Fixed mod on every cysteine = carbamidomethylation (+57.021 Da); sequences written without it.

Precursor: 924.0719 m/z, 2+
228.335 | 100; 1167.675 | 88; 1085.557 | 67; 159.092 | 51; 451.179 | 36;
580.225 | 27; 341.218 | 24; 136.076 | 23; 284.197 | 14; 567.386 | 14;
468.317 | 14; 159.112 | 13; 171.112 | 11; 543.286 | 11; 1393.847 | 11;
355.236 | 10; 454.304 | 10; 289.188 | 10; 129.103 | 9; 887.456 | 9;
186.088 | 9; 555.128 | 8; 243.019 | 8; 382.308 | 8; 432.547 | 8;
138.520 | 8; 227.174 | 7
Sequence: VALGLLLPVIIEQNNLK - 90%
Formula: C86H151N21O23
Bonds covered: 6 of 16
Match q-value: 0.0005
Species: Kingella kingae
Residues whose order the peaks leave open: V1-A2, P8-K17
Labelled peaks: 129.103 (y1-H2O+), 171.112 (b2+), 284.197 (b3+), 341.218 (b4+), 355.236 (internal ALGL), 454.304 (b5+), 567.386 (b6+), 1167.675 (y10+), 1393.847 (y12+)

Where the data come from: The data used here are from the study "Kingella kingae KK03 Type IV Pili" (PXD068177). Derived from Kingella kingae PYKK081. Pili sheared from plate-grown bacteria, ultracentrifuged and ammonium sulfate precipitated; PreOmics iST in-solution LysC/trypsin digestion; nano UPLC on Orbitrap Exploris 480, data-dependent acquisition; MaxQuant search. Recorded for this sample: strain: KK03; genotype: wild type; material: purified type IV pili; medium: chocolate agar. The digestion used trypsin. Measured on Orbitrap Exploris 480.